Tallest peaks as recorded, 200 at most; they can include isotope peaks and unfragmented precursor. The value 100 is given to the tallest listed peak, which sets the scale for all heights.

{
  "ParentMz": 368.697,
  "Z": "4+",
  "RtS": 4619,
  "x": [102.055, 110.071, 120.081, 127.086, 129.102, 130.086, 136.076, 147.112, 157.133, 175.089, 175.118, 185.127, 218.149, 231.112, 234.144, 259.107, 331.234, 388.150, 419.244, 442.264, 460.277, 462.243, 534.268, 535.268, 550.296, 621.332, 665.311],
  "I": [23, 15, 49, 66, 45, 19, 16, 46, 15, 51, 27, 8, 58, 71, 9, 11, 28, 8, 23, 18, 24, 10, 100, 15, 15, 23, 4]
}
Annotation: imm(E) at 102.055 | y1-H2O at 129.102 | y1-NH3 at 130.086 | y1 at 147.112 | y3^2+ at 175.089 | y2 at 234.144 | y11^2+ at 550.296
Assignment: TTIGVPGSEPALDSK - 0.70

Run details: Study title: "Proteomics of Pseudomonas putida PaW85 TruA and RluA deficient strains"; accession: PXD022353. In terms of species, the sample is from Pseudomonas putida KT2440. The sample: strain: PaW85 (KT2440 isogenic); material: whole cells; genotype: wild type; medium: M9 glucose + casamino acids; time: mid-log phase. Proteins were digested with trypsin. Data were collected on LTQ Orbitrap XL.